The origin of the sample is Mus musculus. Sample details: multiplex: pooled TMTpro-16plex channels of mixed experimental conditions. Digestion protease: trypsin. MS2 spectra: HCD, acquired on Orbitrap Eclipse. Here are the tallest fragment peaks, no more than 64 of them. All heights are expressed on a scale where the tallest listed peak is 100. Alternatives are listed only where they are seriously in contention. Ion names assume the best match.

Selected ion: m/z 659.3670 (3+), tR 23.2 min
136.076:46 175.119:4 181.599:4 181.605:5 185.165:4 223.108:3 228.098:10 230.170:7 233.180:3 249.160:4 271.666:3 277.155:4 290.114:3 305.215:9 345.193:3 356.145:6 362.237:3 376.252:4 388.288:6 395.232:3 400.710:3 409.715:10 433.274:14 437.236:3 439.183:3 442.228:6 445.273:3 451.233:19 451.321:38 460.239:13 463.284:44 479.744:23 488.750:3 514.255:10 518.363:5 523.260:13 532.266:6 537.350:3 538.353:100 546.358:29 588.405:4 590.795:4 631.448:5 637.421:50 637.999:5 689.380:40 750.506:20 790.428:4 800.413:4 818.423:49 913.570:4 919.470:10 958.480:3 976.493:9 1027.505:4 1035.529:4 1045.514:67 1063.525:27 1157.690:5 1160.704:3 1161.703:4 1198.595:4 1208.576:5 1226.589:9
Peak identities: 136.076 is imm. Y, 249.160 is internal-YL-CO, 277.155 is internal-YL, 305.215 is cleaved tag, 356.145 is internal-PEE, 362.237 is b1, 445.273 is b2-H2O, 451.321 is y1, 463.284 is b2, 538.353 is y2, 637.421 is y3, 689.380 is b4, 750.506 is y4, 790.428 is a5, 800.413 is b5-H2O, 818.423 is b5, 913.570 is y5, 919.470 is b6, 958.480 is b7-H2O, 976.493 is b7, 1035.529 is a8, 1045.514 is b8-H2O, 1063.525 is b8, 1198.595 is a9, 1208.576 is b9-H2O, 1226.589 is b9
Best hit: (tmtpro)-GTPEETGSYLVSK(tmtpro)
P(correct): 0.99
Formula: C75[13C]14H144N16[15N]4O29 | Cleavages seen: 11 of 12 | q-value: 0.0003 | Organism: Mus musculus | Observed mass: 1975.079 Da | Order not fixed by the main ion series: P3-E4